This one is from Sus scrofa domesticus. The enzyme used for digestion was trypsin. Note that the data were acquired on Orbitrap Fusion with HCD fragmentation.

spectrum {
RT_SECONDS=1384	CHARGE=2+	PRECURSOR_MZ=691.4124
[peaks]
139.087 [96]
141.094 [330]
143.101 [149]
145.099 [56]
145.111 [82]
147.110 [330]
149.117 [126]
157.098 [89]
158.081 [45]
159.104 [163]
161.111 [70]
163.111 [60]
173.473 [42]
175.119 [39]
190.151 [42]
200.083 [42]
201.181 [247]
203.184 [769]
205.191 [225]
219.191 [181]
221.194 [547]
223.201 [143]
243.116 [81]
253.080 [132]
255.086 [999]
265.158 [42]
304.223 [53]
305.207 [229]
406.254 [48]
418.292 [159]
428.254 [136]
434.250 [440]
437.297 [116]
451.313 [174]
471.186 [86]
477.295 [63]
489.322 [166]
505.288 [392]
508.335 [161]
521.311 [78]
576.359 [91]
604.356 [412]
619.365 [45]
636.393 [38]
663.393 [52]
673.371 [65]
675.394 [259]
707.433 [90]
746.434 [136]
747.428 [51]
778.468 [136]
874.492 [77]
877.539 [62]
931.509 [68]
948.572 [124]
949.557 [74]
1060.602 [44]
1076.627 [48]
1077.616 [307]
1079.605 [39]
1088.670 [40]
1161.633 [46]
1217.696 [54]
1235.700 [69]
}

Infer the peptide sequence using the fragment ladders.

The precursor is at m/z 691.4124, its charge is 2+, and its neutral mass is 1380.810 Da.

y ions: C-terminus first, starting mass water plus a proton (19.018):
y1 451.313: +432.295 = K(+304.21)
y2 508.335: +57.022 = G
y3 636.393: +128.058 = Q
y4 707.433: +71.040 = A
y5 778.468: +71.035 = A
y6 877.539: +99.071 = V
y7 948.572: +71.033 = A
Last y ion to whole peptide (MH+): 433.25 = E with the terminal +304.21

We read the b series from the N-terminus, starting from a proton (1.007):
b1 434.250: +433.243 = E with the terminal +304.21
b2 505.288: +71.038 = A
b3 604.356: +99.068 = V
b4 675.394: +71.038 = A
b5 746.434: +71.040 = A
b6 874.492: +128.058 = Q
b7 931.509: +57.017 = G
From: last b ion; to: whole peptide (MH+ - H2O); difference: 432.30 = K(+304.21)

The spectrum matches [iTRAQ8plex]-EAVAAQGK[iTRAQ8plex], whose calculated mass is 1380.819 Da.

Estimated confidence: near certain, 99%
Peak assignments: 406.254 is a1; 434.250 is b1; 451.313 is y1; 477.295 is a2; 505.288 is b2; 508.335 is y2; 576.359 is a3; 604.356 is b3; 619.365 is y3-NH3; 636.393 is y3; 675.394 is b4; 707.433 is y4; 746.434 is b5; 778.468 is y5; 874.492 is b6; 877.539 is y6; 931.509 is b7; 948.572 is y7